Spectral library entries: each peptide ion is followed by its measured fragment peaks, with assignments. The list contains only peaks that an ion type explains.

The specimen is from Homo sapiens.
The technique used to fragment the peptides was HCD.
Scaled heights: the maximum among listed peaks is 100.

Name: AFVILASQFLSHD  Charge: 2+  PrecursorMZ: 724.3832
101.072	5	imm Q
110.072	24	imm H
120.081	54	imm F
173.130	3	internal-LS-CO
185.129	4	internal-LA
185.166	15	internal-VI-CO
191.118	56	a2
199.181	5	internal-IL-CO
201.124	3	internal-LS
213.160	10	internal-VI
216.098	4	internal-SQ
219.113	100	b2
225.099	17	internal-SH
227.176	9	internal-IL
253.093	4	y2-H2O
254.151	5	internal-LAS-H2O
269.127	2	internal-ASQ-H2O
271.104	43	y2
272.161	5	internal-LAS
276.135	2	internal-QF
287.133	2	internal-ASQ
298.214	3	internal-ILA
318.182	60	b3
326.241	3	internal-VIL
358.136	33	y3
363.168	5	internal-SQF
403.273	3	a4
431.265	9	b4
434.203	4	internal-ASQF
471.222	11	y4
618.288	11	y5
729.324	3	y6-NH3
833.376	14	y7
886.398	2	y8-H2O
904.419	16	y8
1017.495	13	y9
1130.590	5	y10
Estimated confidence: 99%

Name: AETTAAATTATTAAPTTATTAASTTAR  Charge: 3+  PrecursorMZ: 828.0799
173.092	16	a2
175.119	9	y1
201.087	14	b2
246.156	13	y2
284.124	9	b3-H2O
302.135	9	b3
345.176	10	internal-TTAA
347.205	22	y3
385.171	16	b4-H2O
448.251	41	y4
456.208	21	b5-H2O
474.219	16	b5
517.266	15	a6
527.245	23	b6-H2O
535.283	75	y5
545.256	21	b6
598.282	24	b7-H2O
606.321	100	y6
616.297	26	b7
625.323	16	y13²⁺
677.357	73	y7
689.345	12	a8
699.332	17	b8-H2O
717.344	9	b8
778.405	46	y8
800.383	14	b9-H2O
871.416	14	b10-H2O
879.453	71	y9
950.490	25	y10
1051.540	17	y11
1144.549	11	b13-H2O
1162.559	11	b13
1215.585	16	b14-H2O
1231.625	30	y13-H2O
1249.637	79	y13
1320.677	9	y14
Estimated confidence: 99%

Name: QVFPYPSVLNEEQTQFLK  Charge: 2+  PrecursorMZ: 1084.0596
101.072	15	a1
120.081	60	imm F
129.103	20	y1-H2O
136.076	38	imm Y
147.113	25	y1
200.140	63	a2
210.124	23	b2-H2O
228.135	100	b2
233.129	60	internal-PY-CO
245.129	16	internal-FP
260.198	16	y2
261.124	14	internal-PY
357.193	24	b3-H2O
375.203	56	b3
407.266	9	y3
408.192	16	internal-FPY
766.902	45	y13²⁺
848.434	19	y14²⁺
893.471	15	y7
896.961	26	y15²⁺
970.494	42	y16²⁺
1075.054	19	prec-H2O²⁺
1136.561	34	y9
1249.644	44	y10
1532.798	91	y13
1792.919	56	y15
Estimated confidence: 99%

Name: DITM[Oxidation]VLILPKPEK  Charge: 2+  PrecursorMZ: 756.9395
129.102	20	y1-H2O
130.087	17	y1-NH3
147.113	32	y1
201.123	50	a2
213.159	12	internal-VL
226.155	43	internal-PK
227.102	5	internal-PE
229.118	26	b2
231.080	17	internal-TM[Oxidation]-H2O
249.090	42	internal-TM[Oxidation]
312.155	18	b3-H2O
330.166	16	b3
339.239	5	internal-LPK
348.159	21	internal-TM[Oxidation]V
360.196	9	internal-M[Oxidation]VL
373.208	81	y3
459.190	43	b4-H2O
461.243	17	internal-ITM[Oxidation]V
477.201	32	b4
501.303	10	y4
512.272	5	b5-CH4SO
548.274	13	a5
558.259	12	b5-H2O
576.269	34	b5
598.356	100	y5
610.882	10	y11-CH4SO²⁺
625.357	6	b6-CH4SO
642.884	23	y11²⁺
671.345	9	b6-H2O
689.352	29	b6
711.439	57	y6
724.940	19	prec-CH4SO²⁺
802.437	13	b7
824.525	60	y7
937.608	90	y8
1036.678	42	y9
1119.710	10	y10-CH4SO
1183.715	13	y10
1220.762	9	y11-CH4SO
1284.756	11	y11
Estimated confidence: 99%

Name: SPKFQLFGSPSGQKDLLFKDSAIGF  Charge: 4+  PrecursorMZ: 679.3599
223.108	100	y2
274.103	11	internal-DSA
294.661	13	b5²⁺
313.188	11	b3
460.253	15	b4
588.315	48	b5
701.399	86	b6
737.390	15	y7
761.434	10	internal-PKFQLF
802.902	11	b15²⁺
848.468	21	b7
859.452	12	b16²⁺
861.960	43	y16²⁺
884.453	17	y8
905.479	26	prec³⁺
915.989	14	b17²⁺
933.985	32	y18²⁺
989.531	15	b18²⁺
992.520	30	b9
1225.651	11	y11
Estimated confidence: 99%